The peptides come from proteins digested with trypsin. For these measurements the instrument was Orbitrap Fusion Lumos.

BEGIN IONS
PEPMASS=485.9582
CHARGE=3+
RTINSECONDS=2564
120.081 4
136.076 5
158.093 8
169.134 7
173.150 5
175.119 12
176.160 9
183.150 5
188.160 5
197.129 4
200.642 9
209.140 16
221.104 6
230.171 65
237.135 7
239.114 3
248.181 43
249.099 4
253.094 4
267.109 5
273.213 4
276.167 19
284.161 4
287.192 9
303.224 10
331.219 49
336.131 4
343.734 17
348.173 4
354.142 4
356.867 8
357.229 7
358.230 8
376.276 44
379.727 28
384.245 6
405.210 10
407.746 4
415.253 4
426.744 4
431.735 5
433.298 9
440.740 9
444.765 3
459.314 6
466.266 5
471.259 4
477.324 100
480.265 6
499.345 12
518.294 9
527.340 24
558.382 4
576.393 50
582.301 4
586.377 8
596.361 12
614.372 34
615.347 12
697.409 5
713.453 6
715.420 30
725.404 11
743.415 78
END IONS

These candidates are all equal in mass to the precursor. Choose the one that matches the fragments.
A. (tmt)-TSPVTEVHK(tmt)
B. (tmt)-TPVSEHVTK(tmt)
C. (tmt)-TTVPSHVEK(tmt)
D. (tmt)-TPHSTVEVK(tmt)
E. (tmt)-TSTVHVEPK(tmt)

B: (tmt)-TPVSEHVTK(tmt).

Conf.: 0.99
Labelled peaks:
477.324 y(2)
743.415 b(5)
230.171 tag ion
576.393 y(3)
331.219 b(1)
376.276 y(1)
614.372 b(4)
715.420 a(5)
527.340 b(3)
209.140 internal HV-CO
596.361 b(4)-H2O
499.345 a(3)
725.404 b(5)-H2O
303.224 a(1)
440.740 b(6)++
586.377 a(4)
357.229 y(4)++
237.135 internal HV
169.134 internal PV-CO
713.453 y(4)
459.314 y(2)-H2O
267.109 internal EH
431.735 b(6)-H2O++
249.099 internal EH-H2O
197.129 internal PV
354.142 internal SEH
558.382 y(3)-H2O
284.161 internal PVS
336.131 internal SEH-H2O
239.114 internal EH-CO